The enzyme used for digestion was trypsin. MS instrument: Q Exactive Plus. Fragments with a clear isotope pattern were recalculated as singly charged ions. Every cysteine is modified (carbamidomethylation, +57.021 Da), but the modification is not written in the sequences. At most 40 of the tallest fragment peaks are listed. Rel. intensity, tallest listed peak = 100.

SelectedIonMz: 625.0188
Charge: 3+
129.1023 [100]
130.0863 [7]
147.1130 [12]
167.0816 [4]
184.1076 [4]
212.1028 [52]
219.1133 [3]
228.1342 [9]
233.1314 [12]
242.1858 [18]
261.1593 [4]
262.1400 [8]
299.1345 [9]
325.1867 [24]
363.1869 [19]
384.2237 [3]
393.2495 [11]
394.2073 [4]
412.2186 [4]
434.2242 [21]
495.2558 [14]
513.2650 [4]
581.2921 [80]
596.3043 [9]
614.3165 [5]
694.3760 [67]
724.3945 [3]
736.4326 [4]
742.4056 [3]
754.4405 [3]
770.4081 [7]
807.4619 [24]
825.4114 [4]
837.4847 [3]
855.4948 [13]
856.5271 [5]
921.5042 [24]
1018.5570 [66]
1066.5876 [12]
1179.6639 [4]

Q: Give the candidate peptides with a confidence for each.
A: IKPGGSLTTPNIIFATDK, secure, 99%

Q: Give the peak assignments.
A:
| m/z | ion |
|---|---|
| 129.10 | y1-H2O |
| 130.09 | y1-NH3 |
| 147.11 | y1 |
| 184.11 | internal PN-CO |
| 212.10 | internal PN |
| 219.11 | internal FA |
| 228.13 | internal NI |
| 242.19 | b2 |
| 261.16 | internal IF |
| 262.14 | y2 |
| 299.13 | internal PGGS |
| 325.19 | internal PNI |
| 363.19 | y3 |
| 412.22 | internal PGGSL |
| 434.22 | y4 |
| 513.27 | internal PGGSLT |
| 581.29 | y5 |
| 694.38 | y6 |
| 736.43 | b8-H2O |
| 754.44 | b8 |
| 807.46 | y7 |
| 837.48 | b9-H2O |
| 855.49 | b9 |
| 921.50 | y8 |
| 1018.56 | y9 |
| 1066.59 | b11 |
| 1179.66 | b12 |

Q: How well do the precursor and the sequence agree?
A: That is an error of -0.6 ppm, since the calculated m/z is 625.0192.

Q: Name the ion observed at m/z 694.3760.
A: m/z: 694.3760 | Ion: y6 | Description: the last 6 residues (IFATDK), charge 1+

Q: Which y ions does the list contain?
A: y1, y2, y3, y4, y5, y6, y7, y8 and y9.